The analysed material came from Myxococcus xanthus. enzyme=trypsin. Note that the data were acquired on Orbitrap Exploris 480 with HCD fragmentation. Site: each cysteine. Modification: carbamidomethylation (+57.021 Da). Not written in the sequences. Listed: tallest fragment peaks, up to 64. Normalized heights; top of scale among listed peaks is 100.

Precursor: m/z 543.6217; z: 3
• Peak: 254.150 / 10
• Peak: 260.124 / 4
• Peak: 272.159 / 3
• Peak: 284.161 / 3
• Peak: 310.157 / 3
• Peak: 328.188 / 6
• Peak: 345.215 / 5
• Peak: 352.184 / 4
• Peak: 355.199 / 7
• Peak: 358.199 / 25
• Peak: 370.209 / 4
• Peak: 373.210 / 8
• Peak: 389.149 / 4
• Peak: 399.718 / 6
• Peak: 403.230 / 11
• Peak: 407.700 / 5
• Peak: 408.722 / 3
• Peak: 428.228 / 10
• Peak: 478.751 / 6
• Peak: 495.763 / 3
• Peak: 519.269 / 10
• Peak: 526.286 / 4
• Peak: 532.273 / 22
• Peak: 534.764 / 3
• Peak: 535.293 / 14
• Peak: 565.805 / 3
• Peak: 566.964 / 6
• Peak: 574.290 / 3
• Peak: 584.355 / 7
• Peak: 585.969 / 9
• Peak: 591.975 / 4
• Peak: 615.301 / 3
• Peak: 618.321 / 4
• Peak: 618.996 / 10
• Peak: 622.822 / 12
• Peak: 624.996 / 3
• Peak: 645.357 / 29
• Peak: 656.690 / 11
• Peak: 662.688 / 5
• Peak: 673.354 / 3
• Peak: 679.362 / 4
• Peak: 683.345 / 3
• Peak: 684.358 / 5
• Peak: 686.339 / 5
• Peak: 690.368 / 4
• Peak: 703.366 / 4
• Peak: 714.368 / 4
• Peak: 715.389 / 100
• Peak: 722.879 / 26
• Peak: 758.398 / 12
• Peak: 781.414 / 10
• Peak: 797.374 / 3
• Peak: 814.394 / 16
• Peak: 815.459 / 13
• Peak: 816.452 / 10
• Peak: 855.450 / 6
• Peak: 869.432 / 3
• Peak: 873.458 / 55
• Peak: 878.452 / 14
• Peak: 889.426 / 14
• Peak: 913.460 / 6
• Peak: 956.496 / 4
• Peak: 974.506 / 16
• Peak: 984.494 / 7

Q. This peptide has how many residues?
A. It contains 14 residues.

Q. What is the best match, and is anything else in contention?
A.
1. LKDEEAQVALEVER | high

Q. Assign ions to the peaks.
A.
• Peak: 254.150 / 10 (?)
• Peak: 260.124 / 4 (?)
• Peak: 272.159 / 3 (?)
• Peak: 284.161 / 3 (?)
• Peak: 310.157 / 3 (?)
• Peak: 328.188 / 6 (?)
• Peak: 345.215 / 5 (?)
• Peak: 352.184 / 4 (?)
• Peak: 355.199 / 7 (?)
• Peak: 358.199 / 25 (?)
• Peak: 370.209 / 4 (AQVA internal)
• Peak: 373.210 / 8 (?)
• Peak: 389.149 / 4 (?)
• Peak: 399.718 / 6 (y7-NH3²⁺)
• Peak: 403.230 / 11 (y3)
• Peak: 407.700 / 5 (b7²⁺)
• Peak: 408.722 / 3 (?)
• Peak: 428.228 / 10 (?)
• Peak: 478.751 / 6 (?)
• Peak: 495.763 / 3 (?)
• Peak: 519.269 / 10 (?)
• Peak: 526.286 / 4 (?)
• Peak: 532.273 / 22 (y4)
• Peak: 534.764 / 3 (?)
• Peak: 535.293 / 14 (?)
• Peak: 565.805 / 3 (?)
• Peak: 566.964 / 6 (?)
• Peak: 574.290 / 3 (?)
• Peak: 584.355 / 7 (?)
• Peak: 585.969 / 9 (?)
• Peak: 591.975 / 4 (?)
• Peak: 615.301 / 3 (b5)
• Peak: 618.321 / 4 (?)
• Peak: 618.996 / 10 (?)
• Peak: 622.822 / 12 (?)
• Peak: 624.996 / 3 (?)
• Peak: 645.357 / 29 (y5)
• Peak: 656.690 / 11 (?)
• Peak: 662.688 / 5 (?)
• Peak: 673.354 / 3 (?)
• Peak: 679.362 / 4 (?)
• Peak: 683.345 / 3 (?)
• Peak: 684.358 / 5 (?)
• Peak: 686.339 / 5 (b6)
• Peak: 690.368 / 4 (?)
• Peak: 703.366 / 4 (?)
• Peak: 714.368 / 4 (?)
• Peak: 715.389 / 100 (?)
• Peak: 722.879 / 26 (?)
• Peak: 758.398 / 12 (y13²⁺)
• Peak: 781.414 / 10 (?)
• Peak: 797.374 / 3 (b7-NH3)
• Peak: 814.394 / 16 (b7)
• Peak: 815.459 / 13 (y7)
• Peak: 816.452 / 10 (?)
• Peak: 855.450 / 6 (?)
• Peak: 869.432 / 3 (?)
• Peak: 873.458 / 55 (?)
• Peak: 878.452 / 14 (?)
• Peak: 889.426 / 14 (?)
• Peak: 913.460 / 6 (b8)
• Peak: 956.496 / 4 (?)
• Peak: 974.506 / 16 (?)
• Peak: 984.494 / 7 (b9)
Likely co-fragmented peptide: LTGTPVSAWR (2+, m/z 544.30): b3 272.16, b4 373.21, y4 519.27, y6 715.39, y8 873.46, y9 974.51